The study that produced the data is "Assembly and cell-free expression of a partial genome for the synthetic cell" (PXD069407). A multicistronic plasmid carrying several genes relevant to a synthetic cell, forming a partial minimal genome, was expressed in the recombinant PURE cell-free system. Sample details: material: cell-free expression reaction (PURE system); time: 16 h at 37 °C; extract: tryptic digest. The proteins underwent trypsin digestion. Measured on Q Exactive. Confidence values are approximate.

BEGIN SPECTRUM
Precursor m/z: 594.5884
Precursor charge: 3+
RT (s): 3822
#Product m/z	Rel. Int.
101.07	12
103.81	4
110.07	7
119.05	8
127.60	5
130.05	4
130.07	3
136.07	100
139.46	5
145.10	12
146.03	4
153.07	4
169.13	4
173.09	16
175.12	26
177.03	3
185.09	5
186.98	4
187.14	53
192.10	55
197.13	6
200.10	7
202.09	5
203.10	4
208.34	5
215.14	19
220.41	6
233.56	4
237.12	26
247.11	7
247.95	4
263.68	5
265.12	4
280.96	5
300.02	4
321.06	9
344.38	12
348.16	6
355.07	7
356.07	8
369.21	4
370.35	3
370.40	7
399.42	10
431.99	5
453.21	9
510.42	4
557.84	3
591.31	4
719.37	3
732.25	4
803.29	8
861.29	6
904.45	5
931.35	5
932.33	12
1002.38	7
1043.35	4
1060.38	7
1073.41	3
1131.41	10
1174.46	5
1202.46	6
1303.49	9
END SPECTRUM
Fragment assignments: 175.12 = y1+, 453.21 = y3+, 861.29 = y4+, 932.33 = y5+, 1060.38 = y6+, 1131.41 = y7+, 1202.46 = y8+, 1303.49 = y9+, 265.12 = b2+, 1043.35 = y6-NH3+, 247.11 = b2-H2O+, 348.16 = b3-H2O+, 904.45 = b9-NH3+, 237.12 = a2+, 101.07 = imm Q, 136.07 = imm Y
Peptide matches:
1. YTTITAAQAC(gsh)YDR (confidence 90%)
Mods: glutathionylation on C10
Elemental formula: C73H112N20O28S2
Theoretical neutral mass: 1780.7396 Da
Precursor mass error: +2.1 ppm
Backbone bonds with an ion: 9 of 12
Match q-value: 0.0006
Source protein: DNA polymerase (2, P03680)
Protein positions: 439-451
Stretches of unproven order: Y1-T2, T3-I4, Y11-D12